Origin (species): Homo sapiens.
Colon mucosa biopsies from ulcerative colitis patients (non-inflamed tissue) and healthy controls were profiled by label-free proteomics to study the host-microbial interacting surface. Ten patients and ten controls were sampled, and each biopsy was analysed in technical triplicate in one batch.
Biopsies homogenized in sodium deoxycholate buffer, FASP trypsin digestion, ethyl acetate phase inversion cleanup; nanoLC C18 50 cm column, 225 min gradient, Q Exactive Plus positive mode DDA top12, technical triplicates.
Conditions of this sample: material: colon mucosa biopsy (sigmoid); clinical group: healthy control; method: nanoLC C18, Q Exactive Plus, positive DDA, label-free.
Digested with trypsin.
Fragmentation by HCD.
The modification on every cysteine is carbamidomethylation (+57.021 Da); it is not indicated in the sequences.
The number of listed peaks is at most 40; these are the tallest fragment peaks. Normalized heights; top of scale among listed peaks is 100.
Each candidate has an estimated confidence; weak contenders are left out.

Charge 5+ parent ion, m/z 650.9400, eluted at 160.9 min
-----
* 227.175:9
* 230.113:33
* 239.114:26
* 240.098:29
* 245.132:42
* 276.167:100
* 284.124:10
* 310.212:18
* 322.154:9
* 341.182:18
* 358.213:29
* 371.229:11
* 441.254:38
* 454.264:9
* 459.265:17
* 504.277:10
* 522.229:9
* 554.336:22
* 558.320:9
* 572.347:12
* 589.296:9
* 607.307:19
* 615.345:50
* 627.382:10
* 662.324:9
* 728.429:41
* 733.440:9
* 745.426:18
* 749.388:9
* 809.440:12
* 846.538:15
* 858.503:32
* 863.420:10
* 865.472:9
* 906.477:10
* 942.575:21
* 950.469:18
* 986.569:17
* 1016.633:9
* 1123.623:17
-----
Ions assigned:
m/z 239.114: b2-H2O
m/z 240.098: b2-NH3
m/z 276.167: y2
m/z 284.124: internal PAD
m/z 504.277: y4
m/z 522.229: b5-H2O
m/z 745.426: y6
m/z 858.503: y7
m/z 986.569: y8
m/z 1123.623: y9
Best candidate: QQPADAAARPGVHETLNEIQHQLQLLDTR isolated at M+1 [uncertain]
Measured neutral mass: 3249.664 Da (M+1 peak)